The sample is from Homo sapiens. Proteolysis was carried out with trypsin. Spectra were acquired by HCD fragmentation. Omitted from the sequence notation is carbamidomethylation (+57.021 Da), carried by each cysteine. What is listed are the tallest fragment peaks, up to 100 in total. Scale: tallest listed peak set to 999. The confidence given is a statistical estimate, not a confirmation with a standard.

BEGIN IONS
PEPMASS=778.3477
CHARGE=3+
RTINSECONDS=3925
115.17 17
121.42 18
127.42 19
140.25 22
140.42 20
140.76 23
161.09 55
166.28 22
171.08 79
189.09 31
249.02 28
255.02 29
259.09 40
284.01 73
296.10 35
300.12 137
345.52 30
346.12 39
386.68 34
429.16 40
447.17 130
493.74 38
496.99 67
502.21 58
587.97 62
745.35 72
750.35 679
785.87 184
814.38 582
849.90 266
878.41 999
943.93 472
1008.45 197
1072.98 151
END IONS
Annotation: 161.09 [a2+], 171.08 [b2-H2O+], 189.09 [b2+], 259.09 [int(EE)], 300.12 [b3-H2O+], 346.12 [int(SEE)], 429.16 [b4-H2O+], 447.17 [b4+], 493.74 [y10++], 745.35 [y7+], 750.35 [y14++], 785.87 [y15++], 814.38 [y16++], 849.90 [y17++], 878.41 [y18++], 943.93 [y19++], 1008.45 [y20++], 1072.98 [y21++]
Candidate peptides:
1. TSEEMGAGAPMREPGSPAESEGR, 90%
Molecular formula: C92H149N29O38S2
Precursor error: +6.6 ppm